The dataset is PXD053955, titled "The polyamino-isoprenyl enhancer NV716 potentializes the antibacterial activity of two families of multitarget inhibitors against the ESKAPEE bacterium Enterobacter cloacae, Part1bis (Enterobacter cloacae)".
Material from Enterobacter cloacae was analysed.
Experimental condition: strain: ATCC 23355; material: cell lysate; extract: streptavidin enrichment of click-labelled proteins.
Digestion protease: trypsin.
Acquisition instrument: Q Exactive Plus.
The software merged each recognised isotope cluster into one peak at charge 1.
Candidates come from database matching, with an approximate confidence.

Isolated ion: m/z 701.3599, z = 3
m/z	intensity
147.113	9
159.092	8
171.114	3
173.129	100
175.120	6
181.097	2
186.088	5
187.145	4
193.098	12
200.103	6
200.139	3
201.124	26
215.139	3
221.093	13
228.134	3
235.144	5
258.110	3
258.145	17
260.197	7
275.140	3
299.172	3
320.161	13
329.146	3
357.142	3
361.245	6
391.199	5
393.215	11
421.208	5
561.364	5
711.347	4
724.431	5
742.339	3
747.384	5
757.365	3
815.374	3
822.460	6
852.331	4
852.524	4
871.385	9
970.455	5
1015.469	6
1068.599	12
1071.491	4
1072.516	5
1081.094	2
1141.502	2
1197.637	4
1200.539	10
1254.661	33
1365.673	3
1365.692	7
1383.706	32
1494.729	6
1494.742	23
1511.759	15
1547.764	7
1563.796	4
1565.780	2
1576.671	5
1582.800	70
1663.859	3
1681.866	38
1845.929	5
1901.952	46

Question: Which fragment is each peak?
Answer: y1 +K at 147.113; y2 +L at 260.197; y3 +T at 361.245; y5 +SL at 561.364; y6 +Y at 724.431; y7 +K at 852.524; y9 +SE at 1068.599; y10 +E at 1197.637; y11 +G at 1254.661; y12 +E at 1383.706; y13 +Q at 1511.759; y14 +A at 1582.800; y15 +V at 1681.866; y17 +GY at 1901.952; b2 +SL at 201.124; b3 +G at 258.145; b4 +Y at 421.208; y12-H2O at 1365.692; y13-NH3 at 1494.729; y13-H2O^2 at 747.384; y14-NH3 at 1565.780; y15-H2O at 1663.859; a2 at 173.129; a4 at 393.215; internal LG at 171.114; internal LT-CO at 187.145; internal GY-CO at 193.098; internal AQ at 200.103; internal LT at 215.139; internal GY at 221.093; internal QE at 258.110; internal VAQ at 299.172; internal GYV at 320.161; internal AQE at 329.146; internal GYVA at 391.199

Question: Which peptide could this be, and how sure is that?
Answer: SLGYVAQEGESEKYSLTLK [confident]

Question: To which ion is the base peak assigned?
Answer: m/z 173.129 is assigned as a2, that is, the first 2 residues (SL), charge 1+, minus CO.

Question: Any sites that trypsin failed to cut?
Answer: 1, C-terminal to K13.